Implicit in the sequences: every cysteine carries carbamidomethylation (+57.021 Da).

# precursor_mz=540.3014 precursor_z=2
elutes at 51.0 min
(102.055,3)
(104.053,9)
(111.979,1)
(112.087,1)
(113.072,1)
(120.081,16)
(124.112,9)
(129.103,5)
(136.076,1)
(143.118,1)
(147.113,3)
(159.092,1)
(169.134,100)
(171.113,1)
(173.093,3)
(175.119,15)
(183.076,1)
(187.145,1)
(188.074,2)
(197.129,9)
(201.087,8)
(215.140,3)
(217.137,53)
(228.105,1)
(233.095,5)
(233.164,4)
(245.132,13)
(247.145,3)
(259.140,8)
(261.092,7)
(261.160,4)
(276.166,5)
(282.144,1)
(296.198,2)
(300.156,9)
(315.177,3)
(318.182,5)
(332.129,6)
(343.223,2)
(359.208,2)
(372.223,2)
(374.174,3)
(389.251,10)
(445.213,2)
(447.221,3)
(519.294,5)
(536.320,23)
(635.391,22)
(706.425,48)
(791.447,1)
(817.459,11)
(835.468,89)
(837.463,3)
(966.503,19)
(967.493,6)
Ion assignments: 175.119 (y1); 276.166 (y2); 389.251 (y3); 536.320 (y4); 635.391 (y5); 706.425 (y6); 835.468 (y7); 966.503 (y8); 245.132 (b2); 374.174 (b3); 445.213 (b4); 259.140 (y2-NH3); 372.223 (y3-NH3); 519.294 (y4-NH3); 817.459 (y7-H2O); 217.137 (a2); 143.118 (AV-CO internal); 171.113 (AV internal); 173.093 (EA-CO internal); 183.076 (EA-H2O internal); 187.145 (LT-CO internal); 197.129 (LT-H2O internal); 201.087 (EA internal); 215.140 (LT internal); 233.095 (ME-CO internal); 233.164 (FL-CO internal); 247.145 (VF internal); 261.092 (ME internal); 261.160 (FL internal); 282.144 (EAV-H2O internal); 300.156 (EAV internal); 318.182 (AVF internal); 332.129 (MEA internal); 447.221 (EAVF internal); 102.055 (E immonium); 104.053 (M immonium); 112.087 (R-NH3 immonium); 120.081 (F immonium)
Potential peptides:
* LMEAVFLTR | secure
Elemental formula: C49H82N12O13S
Neutral mass: 1078.588 Da

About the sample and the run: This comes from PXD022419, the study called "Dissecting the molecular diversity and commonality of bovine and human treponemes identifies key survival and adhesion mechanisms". The sample was digested using trypsin. The spectra were recorded on Q Exactive.